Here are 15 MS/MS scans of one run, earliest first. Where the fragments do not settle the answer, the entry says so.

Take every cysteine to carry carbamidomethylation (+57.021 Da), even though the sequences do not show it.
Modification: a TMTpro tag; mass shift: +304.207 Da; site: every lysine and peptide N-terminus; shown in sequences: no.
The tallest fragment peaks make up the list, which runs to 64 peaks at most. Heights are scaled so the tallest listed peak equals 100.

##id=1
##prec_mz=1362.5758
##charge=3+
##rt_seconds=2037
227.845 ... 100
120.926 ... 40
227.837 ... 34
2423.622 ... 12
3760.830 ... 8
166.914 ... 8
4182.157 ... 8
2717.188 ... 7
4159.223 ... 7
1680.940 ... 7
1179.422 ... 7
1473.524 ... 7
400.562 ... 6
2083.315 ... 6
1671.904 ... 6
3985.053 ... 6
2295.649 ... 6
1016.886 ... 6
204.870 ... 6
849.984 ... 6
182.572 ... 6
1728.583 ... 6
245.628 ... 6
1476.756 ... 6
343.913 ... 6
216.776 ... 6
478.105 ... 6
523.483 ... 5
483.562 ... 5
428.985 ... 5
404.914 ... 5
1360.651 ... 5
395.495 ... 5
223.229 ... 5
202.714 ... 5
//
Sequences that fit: unidentified

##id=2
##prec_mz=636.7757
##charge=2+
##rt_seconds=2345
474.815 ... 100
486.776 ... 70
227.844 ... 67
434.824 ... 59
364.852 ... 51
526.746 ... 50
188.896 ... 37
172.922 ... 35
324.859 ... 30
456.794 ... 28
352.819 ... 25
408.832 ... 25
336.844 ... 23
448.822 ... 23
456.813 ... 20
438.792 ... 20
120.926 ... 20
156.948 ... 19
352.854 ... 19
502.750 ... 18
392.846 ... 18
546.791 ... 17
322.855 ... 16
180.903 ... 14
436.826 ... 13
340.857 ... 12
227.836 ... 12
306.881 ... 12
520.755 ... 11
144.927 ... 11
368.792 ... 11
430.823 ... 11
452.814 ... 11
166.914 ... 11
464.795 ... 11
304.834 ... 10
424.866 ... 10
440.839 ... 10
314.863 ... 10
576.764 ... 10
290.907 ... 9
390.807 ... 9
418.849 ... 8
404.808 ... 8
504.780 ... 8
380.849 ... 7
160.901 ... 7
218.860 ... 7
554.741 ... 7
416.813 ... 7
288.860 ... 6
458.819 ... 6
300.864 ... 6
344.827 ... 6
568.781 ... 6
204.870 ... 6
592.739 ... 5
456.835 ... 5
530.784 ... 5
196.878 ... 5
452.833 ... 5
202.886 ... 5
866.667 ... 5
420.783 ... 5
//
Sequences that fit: unassigned

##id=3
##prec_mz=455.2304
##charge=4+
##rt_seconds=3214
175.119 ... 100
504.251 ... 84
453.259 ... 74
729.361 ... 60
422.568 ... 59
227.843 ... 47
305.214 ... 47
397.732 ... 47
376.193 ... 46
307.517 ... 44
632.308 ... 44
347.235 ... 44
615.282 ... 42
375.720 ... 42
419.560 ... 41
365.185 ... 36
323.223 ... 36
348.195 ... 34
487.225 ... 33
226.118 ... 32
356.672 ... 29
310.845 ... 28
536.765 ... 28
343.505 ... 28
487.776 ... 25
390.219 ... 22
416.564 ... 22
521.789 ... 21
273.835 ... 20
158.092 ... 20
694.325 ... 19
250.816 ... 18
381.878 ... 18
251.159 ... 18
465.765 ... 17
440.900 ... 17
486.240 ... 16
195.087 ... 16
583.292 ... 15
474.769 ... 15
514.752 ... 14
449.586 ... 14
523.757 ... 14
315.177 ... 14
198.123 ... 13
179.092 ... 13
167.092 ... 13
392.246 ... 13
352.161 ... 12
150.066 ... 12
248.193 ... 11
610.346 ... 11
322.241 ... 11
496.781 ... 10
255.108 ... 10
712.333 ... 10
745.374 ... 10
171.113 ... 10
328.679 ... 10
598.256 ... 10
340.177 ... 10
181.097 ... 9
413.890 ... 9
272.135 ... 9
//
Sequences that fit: no reliable match

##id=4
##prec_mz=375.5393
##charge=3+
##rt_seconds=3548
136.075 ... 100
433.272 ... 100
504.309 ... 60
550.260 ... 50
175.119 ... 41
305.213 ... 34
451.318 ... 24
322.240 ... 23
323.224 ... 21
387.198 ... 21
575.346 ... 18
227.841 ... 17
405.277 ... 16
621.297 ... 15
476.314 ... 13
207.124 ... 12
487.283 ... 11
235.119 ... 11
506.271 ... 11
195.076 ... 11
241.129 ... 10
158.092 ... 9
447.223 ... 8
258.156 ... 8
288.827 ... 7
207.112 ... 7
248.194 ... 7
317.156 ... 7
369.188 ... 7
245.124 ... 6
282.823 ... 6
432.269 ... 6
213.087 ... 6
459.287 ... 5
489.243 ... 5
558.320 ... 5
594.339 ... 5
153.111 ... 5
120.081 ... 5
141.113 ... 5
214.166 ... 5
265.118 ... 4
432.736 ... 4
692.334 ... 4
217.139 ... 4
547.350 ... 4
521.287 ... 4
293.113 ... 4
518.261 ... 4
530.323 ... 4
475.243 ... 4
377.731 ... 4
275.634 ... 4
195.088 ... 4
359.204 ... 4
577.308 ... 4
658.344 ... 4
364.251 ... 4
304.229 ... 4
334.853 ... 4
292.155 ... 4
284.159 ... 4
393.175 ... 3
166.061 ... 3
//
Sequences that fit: unassigned

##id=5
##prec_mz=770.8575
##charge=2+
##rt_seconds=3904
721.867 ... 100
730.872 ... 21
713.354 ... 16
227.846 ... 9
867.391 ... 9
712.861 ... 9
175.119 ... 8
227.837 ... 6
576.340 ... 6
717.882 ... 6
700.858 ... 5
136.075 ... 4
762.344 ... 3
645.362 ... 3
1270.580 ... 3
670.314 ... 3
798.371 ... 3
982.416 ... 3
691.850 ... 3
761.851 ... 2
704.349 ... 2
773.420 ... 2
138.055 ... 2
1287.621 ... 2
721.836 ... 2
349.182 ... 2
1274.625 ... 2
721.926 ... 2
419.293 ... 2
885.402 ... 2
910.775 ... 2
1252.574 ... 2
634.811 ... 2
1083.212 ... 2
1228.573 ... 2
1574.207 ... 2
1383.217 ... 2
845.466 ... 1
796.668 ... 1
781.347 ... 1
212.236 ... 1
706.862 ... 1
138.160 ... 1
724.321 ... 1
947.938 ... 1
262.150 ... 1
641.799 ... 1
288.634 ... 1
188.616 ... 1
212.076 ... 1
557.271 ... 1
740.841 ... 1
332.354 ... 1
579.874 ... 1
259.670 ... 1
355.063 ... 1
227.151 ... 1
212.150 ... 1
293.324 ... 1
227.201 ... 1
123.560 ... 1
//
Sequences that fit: {"RDS[Phospho]QGTYSSR": "95%"}
Organism: Homo sapiens
Peak labels: 136.075 is immonium Y, 175.119 is y1+, 262.150 is y2+, 349.182 is y3+, 576.340 is b2+, 634.811 is b9-H3PO4++, 645.362 is b3-H3PO4+, 670.314 is y6+, 721.867 is p-H3PO4++, 761.851 is p-H2O++, 762.344 is p-NH3++, 773.420 is b4-H3PO4+, 781.347 is y7-NH3+, 798.371 is y7+, 867.391 is y8-H3PO4+, 982.416 is y9-H3PO4+

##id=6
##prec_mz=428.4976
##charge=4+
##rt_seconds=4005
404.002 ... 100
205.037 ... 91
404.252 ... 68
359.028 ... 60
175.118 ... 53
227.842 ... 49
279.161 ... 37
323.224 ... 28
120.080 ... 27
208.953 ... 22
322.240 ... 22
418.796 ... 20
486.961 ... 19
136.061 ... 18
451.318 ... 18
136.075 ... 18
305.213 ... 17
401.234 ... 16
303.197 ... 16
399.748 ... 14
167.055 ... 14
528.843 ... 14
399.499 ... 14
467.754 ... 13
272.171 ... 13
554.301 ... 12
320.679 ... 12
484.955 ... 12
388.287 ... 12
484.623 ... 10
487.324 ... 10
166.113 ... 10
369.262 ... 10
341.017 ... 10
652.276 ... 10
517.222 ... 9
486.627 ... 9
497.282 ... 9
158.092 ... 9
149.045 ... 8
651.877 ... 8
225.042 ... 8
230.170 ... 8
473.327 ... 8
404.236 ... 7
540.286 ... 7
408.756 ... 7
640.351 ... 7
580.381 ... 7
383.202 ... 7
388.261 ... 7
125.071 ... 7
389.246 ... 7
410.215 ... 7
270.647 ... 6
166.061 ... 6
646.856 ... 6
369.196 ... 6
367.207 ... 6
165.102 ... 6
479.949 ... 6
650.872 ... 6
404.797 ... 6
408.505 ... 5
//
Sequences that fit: {"KVHT[Phospho]PERR": "80%", "something else": "20%"}
Peak labels: 158.092 is y1-NH3+, 166.113 is y2++, 175.118 is y1+, 270.647 is y4-NH3++, 279.161 is y4++, 305.213 is cleaved tag, 320.679 is y5-H3PO4++, 369.262 is b1++, 383.202 is internal PER, 404.002 is p-H3PO4++++, 404.252 is p-H3PO4++++ 13C, 418.796 is b2++, 487.324 is b3++, 528.843 is b4-H3PO4++, 540.286 is y4-NH3+, 640.351 is y5-H3PO4+

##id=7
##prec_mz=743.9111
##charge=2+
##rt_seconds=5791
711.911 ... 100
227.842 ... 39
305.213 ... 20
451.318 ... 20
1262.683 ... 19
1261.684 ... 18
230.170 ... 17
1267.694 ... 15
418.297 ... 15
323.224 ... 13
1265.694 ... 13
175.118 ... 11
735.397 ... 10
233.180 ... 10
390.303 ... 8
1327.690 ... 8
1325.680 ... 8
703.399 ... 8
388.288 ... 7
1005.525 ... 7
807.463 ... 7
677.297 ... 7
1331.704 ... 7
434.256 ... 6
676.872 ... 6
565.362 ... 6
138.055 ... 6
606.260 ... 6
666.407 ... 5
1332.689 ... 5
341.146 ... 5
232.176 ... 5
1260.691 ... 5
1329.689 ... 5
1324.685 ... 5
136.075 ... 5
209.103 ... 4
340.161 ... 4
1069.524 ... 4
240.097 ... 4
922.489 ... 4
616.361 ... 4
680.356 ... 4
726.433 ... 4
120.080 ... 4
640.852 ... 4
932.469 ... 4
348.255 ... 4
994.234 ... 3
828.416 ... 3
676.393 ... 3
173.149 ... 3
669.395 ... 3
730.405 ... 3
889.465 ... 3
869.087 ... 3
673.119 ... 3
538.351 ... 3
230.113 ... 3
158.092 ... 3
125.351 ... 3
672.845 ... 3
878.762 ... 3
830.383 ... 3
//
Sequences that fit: {"LM[Oxidation]DNQNK": "80%", "something else": "20%"}
Peak labels: 305.213 is cleaved tag, 390.303 is a1+, 418.297 is b1+, 451.318 is y1+, 565.362 is y2+, 616.361 is b3-CH4SO+, 676.393 is y3-NH3+, 680.356 is b3+, 711.911 is p-CH4SO++, 730.405 is b4-CH4SO+, 735.397 is p-NH3++, 807.463 is y4+, 922.489 is y5+, 1005.525 is y6-CH4SO+, 1069.524 is y6+

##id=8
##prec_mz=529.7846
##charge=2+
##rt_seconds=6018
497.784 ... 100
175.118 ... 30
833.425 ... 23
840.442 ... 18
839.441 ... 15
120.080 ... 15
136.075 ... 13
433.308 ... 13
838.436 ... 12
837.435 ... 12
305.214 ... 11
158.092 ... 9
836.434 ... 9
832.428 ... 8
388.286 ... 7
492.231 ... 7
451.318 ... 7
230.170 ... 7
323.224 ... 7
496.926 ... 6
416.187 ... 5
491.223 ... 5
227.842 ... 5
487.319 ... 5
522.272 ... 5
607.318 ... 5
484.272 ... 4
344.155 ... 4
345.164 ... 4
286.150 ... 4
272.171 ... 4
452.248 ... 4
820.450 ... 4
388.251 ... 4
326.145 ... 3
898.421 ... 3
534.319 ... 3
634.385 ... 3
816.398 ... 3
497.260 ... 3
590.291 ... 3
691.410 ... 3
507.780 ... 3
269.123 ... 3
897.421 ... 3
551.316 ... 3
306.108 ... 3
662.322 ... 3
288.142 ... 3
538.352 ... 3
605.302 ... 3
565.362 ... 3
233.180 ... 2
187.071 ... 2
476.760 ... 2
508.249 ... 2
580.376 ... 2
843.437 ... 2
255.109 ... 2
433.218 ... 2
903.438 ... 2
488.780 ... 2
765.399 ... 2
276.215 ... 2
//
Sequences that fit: no reliable match

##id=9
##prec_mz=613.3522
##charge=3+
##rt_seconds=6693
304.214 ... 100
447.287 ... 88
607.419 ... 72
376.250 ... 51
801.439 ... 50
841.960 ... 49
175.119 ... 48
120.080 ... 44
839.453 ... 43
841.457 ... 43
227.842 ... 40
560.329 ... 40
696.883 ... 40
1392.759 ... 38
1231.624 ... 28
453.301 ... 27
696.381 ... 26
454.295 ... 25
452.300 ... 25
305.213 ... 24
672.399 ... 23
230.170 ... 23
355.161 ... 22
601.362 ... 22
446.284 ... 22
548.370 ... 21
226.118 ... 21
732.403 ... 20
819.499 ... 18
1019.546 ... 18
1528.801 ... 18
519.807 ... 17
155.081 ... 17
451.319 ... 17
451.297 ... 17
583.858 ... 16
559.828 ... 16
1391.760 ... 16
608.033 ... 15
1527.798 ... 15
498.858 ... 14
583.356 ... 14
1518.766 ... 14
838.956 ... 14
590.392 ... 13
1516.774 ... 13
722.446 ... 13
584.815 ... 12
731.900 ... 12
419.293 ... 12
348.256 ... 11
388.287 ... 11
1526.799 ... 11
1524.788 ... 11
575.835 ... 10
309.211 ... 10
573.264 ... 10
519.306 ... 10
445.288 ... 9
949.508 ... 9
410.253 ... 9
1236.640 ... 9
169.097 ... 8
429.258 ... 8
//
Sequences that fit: no peptide assigned

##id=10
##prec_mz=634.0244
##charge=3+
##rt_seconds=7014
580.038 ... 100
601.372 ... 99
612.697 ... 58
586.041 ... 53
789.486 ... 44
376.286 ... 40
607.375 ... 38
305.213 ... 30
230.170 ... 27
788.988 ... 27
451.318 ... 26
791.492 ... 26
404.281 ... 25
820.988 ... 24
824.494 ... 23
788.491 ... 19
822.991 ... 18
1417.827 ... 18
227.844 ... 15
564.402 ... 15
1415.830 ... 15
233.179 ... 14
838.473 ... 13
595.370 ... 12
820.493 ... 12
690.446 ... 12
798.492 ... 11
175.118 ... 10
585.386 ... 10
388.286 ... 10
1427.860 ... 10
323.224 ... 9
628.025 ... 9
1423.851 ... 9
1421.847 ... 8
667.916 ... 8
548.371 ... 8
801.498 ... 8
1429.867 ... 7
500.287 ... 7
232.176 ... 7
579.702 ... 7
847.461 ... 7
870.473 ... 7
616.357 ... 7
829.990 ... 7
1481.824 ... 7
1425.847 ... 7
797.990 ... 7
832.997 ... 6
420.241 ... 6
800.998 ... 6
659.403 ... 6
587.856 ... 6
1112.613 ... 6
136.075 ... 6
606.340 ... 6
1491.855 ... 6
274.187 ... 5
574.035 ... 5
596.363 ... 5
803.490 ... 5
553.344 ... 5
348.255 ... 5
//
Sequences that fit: none found

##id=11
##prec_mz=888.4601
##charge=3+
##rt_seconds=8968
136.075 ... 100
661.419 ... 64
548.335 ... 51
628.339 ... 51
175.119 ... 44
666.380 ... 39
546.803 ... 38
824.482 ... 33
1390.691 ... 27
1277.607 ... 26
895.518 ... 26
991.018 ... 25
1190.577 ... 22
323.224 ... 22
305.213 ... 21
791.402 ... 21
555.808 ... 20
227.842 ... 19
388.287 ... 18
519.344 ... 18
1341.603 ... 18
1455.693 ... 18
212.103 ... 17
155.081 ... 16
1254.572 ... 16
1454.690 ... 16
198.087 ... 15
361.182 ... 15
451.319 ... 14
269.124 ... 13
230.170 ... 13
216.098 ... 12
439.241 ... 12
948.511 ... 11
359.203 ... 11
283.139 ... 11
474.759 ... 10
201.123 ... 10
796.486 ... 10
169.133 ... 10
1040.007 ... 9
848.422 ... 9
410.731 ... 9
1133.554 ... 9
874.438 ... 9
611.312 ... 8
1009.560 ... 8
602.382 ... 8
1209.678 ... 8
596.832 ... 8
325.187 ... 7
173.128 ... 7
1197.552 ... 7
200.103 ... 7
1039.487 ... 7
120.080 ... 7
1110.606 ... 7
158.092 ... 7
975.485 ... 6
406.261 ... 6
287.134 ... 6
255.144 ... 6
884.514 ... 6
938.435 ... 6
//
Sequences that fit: no reliable match

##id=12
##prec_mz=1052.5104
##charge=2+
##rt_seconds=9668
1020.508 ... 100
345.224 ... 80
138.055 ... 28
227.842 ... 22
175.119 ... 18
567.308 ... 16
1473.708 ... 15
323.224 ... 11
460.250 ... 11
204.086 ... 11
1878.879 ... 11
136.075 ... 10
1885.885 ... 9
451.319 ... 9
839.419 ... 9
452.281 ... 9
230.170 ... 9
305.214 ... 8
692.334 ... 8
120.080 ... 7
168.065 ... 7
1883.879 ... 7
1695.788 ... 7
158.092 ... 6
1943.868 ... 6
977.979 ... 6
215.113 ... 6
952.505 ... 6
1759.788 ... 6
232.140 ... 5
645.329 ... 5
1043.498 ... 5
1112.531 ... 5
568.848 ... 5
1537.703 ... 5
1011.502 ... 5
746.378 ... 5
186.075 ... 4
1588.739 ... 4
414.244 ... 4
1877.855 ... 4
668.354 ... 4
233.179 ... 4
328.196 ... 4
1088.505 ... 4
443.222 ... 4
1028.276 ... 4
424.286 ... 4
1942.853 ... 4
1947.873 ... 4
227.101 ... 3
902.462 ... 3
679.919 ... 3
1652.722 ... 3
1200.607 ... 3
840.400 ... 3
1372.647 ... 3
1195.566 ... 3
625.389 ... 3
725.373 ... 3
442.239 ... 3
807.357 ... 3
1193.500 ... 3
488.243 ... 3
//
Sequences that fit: unidentified

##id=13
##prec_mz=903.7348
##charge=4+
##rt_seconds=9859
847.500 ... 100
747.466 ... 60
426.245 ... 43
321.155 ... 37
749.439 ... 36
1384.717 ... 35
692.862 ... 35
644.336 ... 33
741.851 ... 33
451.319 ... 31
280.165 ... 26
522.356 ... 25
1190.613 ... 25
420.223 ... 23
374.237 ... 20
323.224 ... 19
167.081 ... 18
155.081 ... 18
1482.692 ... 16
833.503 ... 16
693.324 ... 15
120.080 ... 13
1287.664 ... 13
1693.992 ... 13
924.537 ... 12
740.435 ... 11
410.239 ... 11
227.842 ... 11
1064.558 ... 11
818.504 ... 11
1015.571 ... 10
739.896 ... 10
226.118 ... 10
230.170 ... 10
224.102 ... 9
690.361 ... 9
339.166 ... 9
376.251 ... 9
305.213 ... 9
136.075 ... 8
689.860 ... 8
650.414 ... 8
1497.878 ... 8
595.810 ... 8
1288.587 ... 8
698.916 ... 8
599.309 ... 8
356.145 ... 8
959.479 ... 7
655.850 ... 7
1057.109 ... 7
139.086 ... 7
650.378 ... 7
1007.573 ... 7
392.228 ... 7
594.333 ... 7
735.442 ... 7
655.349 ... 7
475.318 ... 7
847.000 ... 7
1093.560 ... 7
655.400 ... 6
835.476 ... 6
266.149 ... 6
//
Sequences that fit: unassigned

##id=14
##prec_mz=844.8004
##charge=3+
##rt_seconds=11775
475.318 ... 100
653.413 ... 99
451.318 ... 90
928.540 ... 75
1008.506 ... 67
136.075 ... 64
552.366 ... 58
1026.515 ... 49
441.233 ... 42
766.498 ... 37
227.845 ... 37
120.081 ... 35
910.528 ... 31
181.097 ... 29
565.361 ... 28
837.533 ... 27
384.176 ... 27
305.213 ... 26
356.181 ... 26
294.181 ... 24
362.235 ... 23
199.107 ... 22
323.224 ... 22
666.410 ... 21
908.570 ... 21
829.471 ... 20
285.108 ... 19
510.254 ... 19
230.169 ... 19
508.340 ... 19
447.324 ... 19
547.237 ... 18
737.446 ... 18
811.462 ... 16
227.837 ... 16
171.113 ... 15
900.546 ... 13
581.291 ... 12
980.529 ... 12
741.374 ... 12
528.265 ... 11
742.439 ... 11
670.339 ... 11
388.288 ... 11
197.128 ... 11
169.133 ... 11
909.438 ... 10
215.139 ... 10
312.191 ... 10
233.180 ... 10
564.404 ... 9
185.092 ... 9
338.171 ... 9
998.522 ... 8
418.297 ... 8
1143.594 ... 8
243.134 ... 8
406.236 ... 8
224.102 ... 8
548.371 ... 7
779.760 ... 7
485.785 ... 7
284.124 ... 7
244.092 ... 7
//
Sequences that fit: {"GIPS[Phospho]TSVPTLESAAAITTK": "75%", "GIPST[Phospho]SVPTLESAAAITTK": "20%"}
Organism: Homo sapiens
Peak labels (best match): 169.133 is internal VP-CO, 171.113 is internal PT-CO, 181.097 is internal PT-H2O, 197.128 is internal VP, 199.107 is internal PT, 215.139 is internal TL, 243.134 is internal LE, 294.181 is internal PTL-H2O, 305.213 is cleaved tag, 312.191 is internal PTL, 362.235 is b1+, 441.233 is internal PTLE, 447.324 is a2+, 451.318 is y1+, 475.318 is b2+, 528.265 is internal PTLES, 552.366 is y2+, 653.413 is y3+, 742.439 is b5-H3PO4+, 766.498 is y4+, 829.471 is b6-H3PO4+, 837.533 is y5+, 908.570 is y6+, 909.438 is b6-H2O+, 928.540 is b7-H3PO4+, 998.522 is a7+, 1008.506 is b7-H2O+, 1026.515 is b7+

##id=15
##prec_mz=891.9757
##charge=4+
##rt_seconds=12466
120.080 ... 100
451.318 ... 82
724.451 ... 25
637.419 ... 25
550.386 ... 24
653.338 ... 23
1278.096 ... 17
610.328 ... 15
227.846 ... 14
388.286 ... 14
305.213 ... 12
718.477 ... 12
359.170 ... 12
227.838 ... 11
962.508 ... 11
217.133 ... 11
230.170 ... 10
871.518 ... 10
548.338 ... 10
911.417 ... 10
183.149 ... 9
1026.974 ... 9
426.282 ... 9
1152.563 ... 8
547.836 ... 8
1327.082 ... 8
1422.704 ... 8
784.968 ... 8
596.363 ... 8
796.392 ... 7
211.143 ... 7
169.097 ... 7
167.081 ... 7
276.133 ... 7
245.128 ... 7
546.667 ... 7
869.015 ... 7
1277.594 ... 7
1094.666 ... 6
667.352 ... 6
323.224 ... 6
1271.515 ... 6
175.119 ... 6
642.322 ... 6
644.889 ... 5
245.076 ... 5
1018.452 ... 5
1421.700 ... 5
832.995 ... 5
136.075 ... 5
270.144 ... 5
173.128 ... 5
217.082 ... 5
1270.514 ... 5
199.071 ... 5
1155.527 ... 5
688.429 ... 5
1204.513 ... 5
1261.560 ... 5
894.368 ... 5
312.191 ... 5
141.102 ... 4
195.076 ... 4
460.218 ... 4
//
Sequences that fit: none found

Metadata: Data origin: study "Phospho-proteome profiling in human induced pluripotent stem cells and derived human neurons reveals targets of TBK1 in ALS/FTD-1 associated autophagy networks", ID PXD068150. The sample was sourced from Homo sapiens. Sample conditions: method: TMTpro 18-plex, Orbitrap HCD MS2. The protease used was trypsin. The spectra were recorded with HCD fragmentation.